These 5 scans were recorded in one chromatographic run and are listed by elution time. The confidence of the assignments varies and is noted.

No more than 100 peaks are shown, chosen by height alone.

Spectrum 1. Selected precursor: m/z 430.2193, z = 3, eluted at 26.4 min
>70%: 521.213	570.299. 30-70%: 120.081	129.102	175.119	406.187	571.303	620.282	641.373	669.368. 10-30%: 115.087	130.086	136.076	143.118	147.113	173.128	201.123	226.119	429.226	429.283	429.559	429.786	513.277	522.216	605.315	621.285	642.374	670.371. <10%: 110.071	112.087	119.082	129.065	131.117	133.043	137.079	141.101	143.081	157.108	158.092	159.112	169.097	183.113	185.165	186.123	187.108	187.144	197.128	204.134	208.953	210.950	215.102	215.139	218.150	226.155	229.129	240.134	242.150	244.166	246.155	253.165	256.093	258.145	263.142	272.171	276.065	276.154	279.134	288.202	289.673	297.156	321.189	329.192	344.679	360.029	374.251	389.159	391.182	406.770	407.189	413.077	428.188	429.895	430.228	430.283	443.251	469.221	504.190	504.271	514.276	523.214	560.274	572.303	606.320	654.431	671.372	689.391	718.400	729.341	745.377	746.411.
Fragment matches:
mz,ion
175.119,y1
246.155,y2
406.187,y3
521.213,y4
620.282,y5
513.277,b4
570.299,b5
669.368,b6
157.108,y1-18
158.092,y1-17
229.129,y2-17
389.159,y3-17
504.190,y4-17
143.118,a1
641.373,a6
187.108,int(VD-28)
215.102,int(VD)
276.065,int(DC(cam))
112.087,R-17 immonium
133.043,C(cam) immonium
407.189,y3 isotope
514.276,b4 isotope
522.216,y4 isotope
571.303,b5 isotope
572.303,b5 2nd isotope
621.285,y5 isotope
642.374,a6 isotope
670.371,b6 isotope
671.372,b6 2nd isotope
Best candidate: (cam)-IRADGVVDC(cam)AR
Assignment confidence: leaning
Alternatives: IRAD(cam)GVVDC(cam)AR (doubtful)
The peaks do not settle the modification site.

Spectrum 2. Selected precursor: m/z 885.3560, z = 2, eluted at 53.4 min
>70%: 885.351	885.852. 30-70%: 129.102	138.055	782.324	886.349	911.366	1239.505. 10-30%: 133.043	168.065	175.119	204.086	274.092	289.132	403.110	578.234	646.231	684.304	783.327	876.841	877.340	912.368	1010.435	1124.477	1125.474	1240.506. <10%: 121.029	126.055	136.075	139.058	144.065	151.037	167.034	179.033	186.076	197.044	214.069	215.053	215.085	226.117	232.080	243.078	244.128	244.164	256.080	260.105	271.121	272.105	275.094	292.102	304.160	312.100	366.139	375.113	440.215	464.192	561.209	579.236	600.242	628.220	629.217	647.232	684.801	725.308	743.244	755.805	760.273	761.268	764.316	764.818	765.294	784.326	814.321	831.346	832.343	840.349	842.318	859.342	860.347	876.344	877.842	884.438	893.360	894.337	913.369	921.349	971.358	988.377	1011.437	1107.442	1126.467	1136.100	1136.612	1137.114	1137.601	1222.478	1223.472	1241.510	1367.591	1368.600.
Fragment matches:
mz,ion
175.119,y1
304.160,y2
464.192,y3
578.234,y4
725.308,y5
782.324,y6
911.366,y7
1010.435,y8
1124.477,y9
1239.505,y10
1367.591,y11
684.304,y11^2+
764.316,y12^2+
243.078,b2
403.110,b3
646.231,b5
760.273,b6
859.342,b7
988.377,b8
561.209,y4-17
765.294,y6-17
893.360,y7-18
894.337,y7-17
1107.442,y9-17
1222.478,y10-17
755.805,y12-17^2+
628.220,b5-18
743.244,b6-17
842.318,b7-17
971.358,b8-17
215.085,a2
375.113,a3
831.346,a7
876.344,precursor-18^2+
876.841,precursor-17^2+
885.351,precursor^2+
244.128,int(KD)
260.105,int(VC(cam))
289.132,int(C(cam)K)
133.043,C(cam) immonium
579.236,y4 isotope
647.232,b5 isotope
684.801,y11^2+ isotope
764.818,y12^2+ isotope
783.327,y6 isotope
784.326,y6 2nd isotope
832.343,a7 isotope
860.347,b7 isotope
877.340,precursor-17^2+ isotope
877.842,precursor-17^2+ 2nd isotope
885.852,precursor^2+ isotope
886.349,precursor^2+ 2nd isotope
912.368,y7 isotope
913.369,y7 2nd isotope
1011.437,y8 isotope
1125.474,y9 isotope
1223.472,y10-17 isotope
1240.506,y10 isotope
1241.510,y10 2nd isotope
1368.600,y11 isotope
Best candidate: C(pyrocam)VC(cam)KDNVEGFNC(cam)ER
Assignment confidence: leaning

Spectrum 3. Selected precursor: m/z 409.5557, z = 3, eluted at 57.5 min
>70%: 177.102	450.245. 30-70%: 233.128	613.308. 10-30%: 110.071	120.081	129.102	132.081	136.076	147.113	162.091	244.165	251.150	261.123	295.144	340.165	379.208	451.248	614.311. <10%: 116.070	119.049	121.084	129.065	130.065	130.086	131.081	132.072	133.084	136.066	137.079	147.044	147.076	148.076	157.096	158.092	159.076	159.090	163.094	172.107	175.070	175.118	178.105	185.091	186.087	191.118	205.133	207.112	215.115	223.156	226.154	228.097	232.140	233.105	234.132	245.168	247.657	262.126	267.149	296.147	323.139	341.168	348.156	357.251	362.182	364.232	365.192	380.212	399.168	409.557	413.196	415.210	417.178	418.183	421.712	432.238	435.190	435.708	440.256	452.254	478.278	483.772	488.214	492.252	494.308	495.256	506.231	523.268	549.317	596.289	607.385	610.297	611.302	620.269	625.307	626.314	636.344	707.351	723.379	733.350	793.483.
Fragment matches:
mz,ion
147.113,y1
244.165,y2
357.251,y3
494.308,y4
247.657,y4^2+
607.385,y5
440.256,y8^2+
483.772,y9^2+
261.123,b2
348.156,b3
435.190,b4
506.231,b5
620.269,b6
733.350,b7
435.708,b8^2+
492.252,b9^2+
129.102,y1-18
130.086,y1-17
226.154,y2-18
417.178,b4-18
488.214,b5-18
162.091,a1
233.128,a2
409.557,precursor^3+
364.232,int(LHL)
365.192,int(NLH)
478.278,int(NLHL)
110.071,H immonium
136.076,Y immonium
137.079,Y immonium isotope
163.094,a1 isotope
234.132,a2 isotope
245.168,y2 isotope
262.126,b2 isotope
418.183,b4-18 isotope
Best candidate: (+26)-YASSANLHLPK
Assignment confidence: fairly confident
Mass error: -0.2 ppm
Matched intensity: 37%

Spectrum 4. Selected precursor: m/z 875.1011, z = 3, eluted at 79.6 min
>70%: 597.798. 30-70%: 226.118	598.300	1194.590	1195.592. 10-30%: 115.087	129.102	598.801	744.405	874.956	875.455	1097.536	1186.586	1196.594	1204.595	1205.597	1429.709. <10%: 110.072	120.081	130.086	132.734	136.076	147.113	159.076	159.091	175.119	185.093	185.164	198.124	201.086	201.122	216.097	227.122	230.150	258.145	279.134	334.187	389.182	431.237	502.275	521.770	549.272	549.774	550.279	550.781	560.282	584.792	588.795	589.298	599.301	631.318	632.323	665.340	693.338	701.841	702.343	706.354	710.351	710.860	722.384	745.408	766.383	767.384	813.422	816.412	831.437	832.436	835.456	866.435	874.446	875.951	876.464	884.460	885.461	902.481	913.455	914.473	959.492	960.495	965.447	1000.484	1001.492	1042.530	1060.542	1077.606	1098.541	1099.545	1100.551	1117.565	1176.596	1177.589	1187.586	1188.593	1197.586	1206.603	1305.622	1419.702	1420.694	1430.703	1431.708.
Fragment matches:
mz,ion
175.119,y1
502.275,y4
665.340,y5
766.383,y6
913.455,y7
1000.484,y8
1097.536,y9
549.272,y9^2+
1194.590,y10
597.798,y10^2+
1419.702,y12
710.351,y12^2+
334.187,b3
431.237,b4
560.282,b5
631.318,b6
744.405,b7
831.437,b8
902.481,b9
959.492,b10
1060.542,b11
1117.565,b12
1204.595,b13
1429.709,b15
588.795,y10-18^2+
1305.622,y11-17
701.841,y12-17^2+
813.422,b8-18
884.460,b9-18
1042.530,b11-18
521.770,b11-18^2+
1186.586,b13-18
706.354,b15-18^2+
1176.596,a13
159.076,int(SA)
185.093,int(SP)
198.124,int(PQ-28)
201.086,int(EA)
201.122,int(LS)
216.097,int(SAG)
226.118,int(PQ)
110.072,H immonium
120.081,F immonium
136.076,Y immonium
227.122,int(PQ) isotope
549.774,y9^2+ isotope
589.298,y10-18^2+ isotope
598.300,y10^2+ isotope
598.801,y10^2+ 2nd isotope
599.301,y10^2+ 3rd isotope
632.323,b6 isotope
702.343,y12-17^2+ isotope
745.408,b7 isotope
767.384,y6 isotope
832.436,b8 isotope
885.461,b9-18 isotope
960.495,b10 isotope
1001.492,y8 isotope
1098.541,y9 isotope
1099.545,y9 2nd isotope
1100.551,y9 3rd isotope
1177.589,a13 isotope
1187.586,b13-18 isotope
1188.593,b13-18 2nd isotope
1195.592,y10 isotope
1196.594,y10 2nd isotope
1205.597,b13 isotope
1206.603,b13 2nd isotope
1420.694,y12 isotope
1430.703,b15 isotope
1431.708,b15 2nd isotope
Best candidate: (+26)-LGHPEALSAGTGSPQPPSFTYAQQR
Assignment confidence: leaning

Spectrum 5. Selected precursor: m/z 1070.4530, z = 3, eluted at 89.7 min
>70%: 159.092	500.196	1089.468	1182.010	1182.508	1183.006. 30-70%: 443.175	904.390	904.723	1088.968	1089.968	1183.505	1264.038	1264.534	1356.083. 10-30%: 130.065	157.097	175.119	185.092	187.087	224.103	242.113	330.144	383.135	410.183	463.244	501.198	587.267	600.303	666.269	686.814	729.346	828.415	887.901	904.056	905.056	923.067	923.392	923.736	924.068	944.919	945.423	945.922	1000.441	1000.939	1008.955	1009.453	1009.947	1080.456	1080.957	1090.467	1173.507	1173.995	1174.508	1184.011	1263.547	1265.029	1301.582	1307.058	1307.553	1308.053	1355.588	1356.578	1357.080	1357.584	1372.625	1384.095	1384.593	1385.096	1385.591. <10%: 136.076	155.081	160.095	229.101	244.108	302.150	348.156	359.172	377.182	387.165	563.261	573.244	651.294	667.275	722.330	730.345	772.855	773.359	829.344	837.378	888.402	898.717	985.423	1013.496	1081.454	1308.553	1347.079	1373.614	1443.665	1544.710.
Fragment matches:
mz,ion
175.119,y1
463.244,y3
600.303,y4
729.346,y5
828.415,y6
1013.496,y8
587.267,y9^2+
1301.582,y10
651.294,y10^2+
1372.625,y11
686.814,y11^2+
1443.665,y12
722.330,y12^2+
1544.710,y13
772.855,y13^2+
837.378,y14^2+
887.901,y15^2+
944.919,y16^2+
1008.955,y17^2+
1088.968,y18^2+
1182.010,y19^2+
1263.547,y20^2+
1307.058,y21^2+
1355.588,y22^2+
1384.095,y23^2+
923.067,y23^3+
443.175,b3
500.196,b4
1000.441,y17-17^2+
1080.456,y18-17^2+
1347.079,y22-17^2+
666.269,b6-18
229.101,a2
155.081,int(GP)
157.097,int(PS-28)
185.092,int(PS)
224.103,int(GPS-18)
242.113,int(GPS)
244.108,int(WG)
330.144,int(PSY-18)
348.156,int(PSY)
136.076,Y immonium
159.092,W immonium
160.095,W immonium isotope
501.198,b4 isotope
667.275,b6-18 isotope
730.345,y5 isotope
773.359,y13^2+ isotope
888.402,y15^2+ isotope
945.423,y16^2+ isotope
945.922,y16^2+ 2nd isotope
1000.939,y17-17^2+ isotope
1009.453,y17^2+ isotope
1009.947,y17^2+ 2nd isotope
1080.957,y18-17^2+ isotope
1081.454,y18-17^2+ 2nd isotope
1089.468,y18^2+ isotope
1089.968,y18^2+ 2nd isotope
1090.467,y18^2+ 3rd isotope
1182.508,y19^2+ isotope
1183.006,y19^2+ 2nd isotope
1183.505,y19^2+ 3rd isotope
1264.038,y20^2+ isotope
1264.534,y20^2+ 2nd isotope
1265.029,y20^2+ 3rd isotope
1307.553,y21^2+ isotope
1308.053,y21^2+ 2nd isotope
1308.553,y21^2+ 3rd isotope
1356.083,y22^2+ isotope
1356.578,y22^2+ 2nd isotope
1357.080,y22^2+ 3rd isotope
1384.593,y23^2+ isotope
1385.096,y23^2+ 2nd isotope
1385.591,y23^2+ 3rd isotope
Best candidate: C(pyrocam)IWGPSYWC(cam)QNTETAAQC(cam)NAVEHC(cam)KR
Assignment confidence: leaning

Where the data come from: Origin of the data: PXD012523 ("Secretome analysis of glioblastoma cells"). Taxon: Homo sapiens. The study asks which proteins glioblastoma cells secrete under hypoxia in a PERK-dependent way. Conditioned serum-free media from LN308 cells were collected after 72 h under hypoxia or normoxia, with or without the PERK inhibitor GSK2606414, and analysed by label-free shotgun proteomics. Sample conditions: strain: LN308 glioblastoma cell line; material: conditioned medium (secretome); medium: serum-free DMEM; extract: ethanol-precipitated proteins, tryptic digest. For digestion, trypsin was used. Precursors were fragmented using HCD; instrument: Q Exactive.